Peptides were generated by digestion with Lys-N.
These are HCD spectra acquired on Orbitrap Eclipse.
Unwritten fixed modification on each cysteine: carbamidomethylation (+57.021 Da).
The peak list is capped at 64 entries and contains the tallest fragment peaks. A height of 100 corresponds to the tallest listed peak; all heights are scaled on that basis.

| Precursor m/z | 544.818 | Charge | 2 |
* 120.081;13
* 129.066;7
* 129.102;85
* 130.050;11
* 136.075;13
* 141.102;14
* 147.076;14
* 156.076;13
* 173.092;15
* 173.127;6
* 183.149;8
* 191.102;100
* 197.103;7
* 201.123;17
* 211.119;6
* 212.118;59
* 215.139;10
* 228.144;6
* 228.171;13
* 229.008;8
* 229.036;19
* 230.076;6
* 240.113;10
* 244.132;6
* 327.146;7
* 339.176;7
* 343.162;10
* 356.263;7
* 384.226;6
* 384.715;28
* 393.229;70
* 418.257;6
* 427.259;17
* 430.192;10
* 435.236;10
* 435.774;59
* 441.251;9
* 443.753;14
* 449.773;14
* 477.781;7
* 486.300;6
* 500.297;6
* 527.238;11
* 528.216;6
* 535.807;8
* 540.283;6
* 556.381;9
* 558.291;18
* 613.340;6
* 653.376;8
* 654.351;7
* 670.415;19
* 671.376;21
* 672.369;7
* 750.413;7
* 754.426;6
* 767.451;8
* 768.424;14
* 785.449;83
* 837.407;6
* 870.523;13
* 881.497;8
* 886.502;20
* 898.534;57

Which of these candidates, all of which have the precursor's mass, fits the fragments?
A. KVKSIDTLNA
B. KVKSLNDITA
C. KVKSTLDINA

Candidate B: KVKSLNDITA. Looking at matched b and y ions, we get 4 for A, 10 for B and 3 for C.

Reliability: secure, 99%
Labelled peaks: y(2)-H2O = 173.09, int(SL-CO) = 173.13, y(2) = 191.10, int(SL) = 201.12, int(IT) = 215.14, b(2) = 228.17, int(ND) = 230.08, int(LND) = 343.16, b(3) = 356.26, b(7)-H2O^2 = 384.23, b(7)-NH3^2 = 384.72, b(7)^2 = 393.23, int(SLND) = 430.19, b(8)-NH3^2 = 441.25, b(8)^2 = 449.77, b(9)^2 = 500.30, precursor-H2O^2 = 535.81, b(5) = 556.38, b(6) = 670.42, b(7)-H2O = 767.45, b(7)-NH3 = 768.42, b(7) = 785.45, b(8)-NH3 = 881.50, b(8) = 898.53